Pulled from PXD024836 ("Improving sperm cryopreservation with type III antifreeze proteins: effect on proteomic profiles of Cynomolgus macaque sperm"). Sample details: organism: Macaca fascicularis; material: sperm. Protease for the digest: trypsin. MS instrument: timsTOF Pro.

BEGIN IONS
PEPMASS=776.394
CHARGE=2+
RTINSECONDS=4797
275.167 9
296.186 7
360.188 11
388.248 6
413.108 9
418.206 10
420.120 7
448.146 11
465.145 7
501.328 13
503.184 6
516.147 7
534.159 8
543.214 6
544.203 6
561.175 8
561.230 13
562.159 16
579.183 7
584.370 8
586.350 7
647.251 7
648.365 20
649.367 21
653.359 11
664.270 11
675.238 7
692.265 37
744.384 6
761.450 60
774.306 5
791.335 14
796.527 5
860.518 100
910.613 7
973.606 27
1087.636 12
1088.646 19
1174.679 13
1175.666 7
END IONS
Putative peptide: MDMSNIVLM[Oxidation]LIQK, confident, 99%
Modifications: oxidation on M9
Calculated monoisotopic mass: 1550.7870 Da
Bond coverage: 10 of 12
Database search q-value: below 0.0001
Measured neutral mass: 1550.773 Da
Residues the ladder does not order: M1-D2, Q12-K13
Fragment annotation: 275.167 (y2); 388.248 (y3); 448.146 (internal DMSN); 465.145 (b4); 501.328 (y4); 561.175 (b5-18); 562.159 (b5-17); 579.183 (b5); 584.370 (y5-64); 648.365 (y5); 653.359 (y11^2); 664.270 (a6); 675.238 (b6-17); 692.265 (b6); 761.450 (y6); 774.306 (b7-17); 791.335 (b7); 860.518 (y7); 973.606 (y8); 1087.636 (y9); 1174.679 (y10)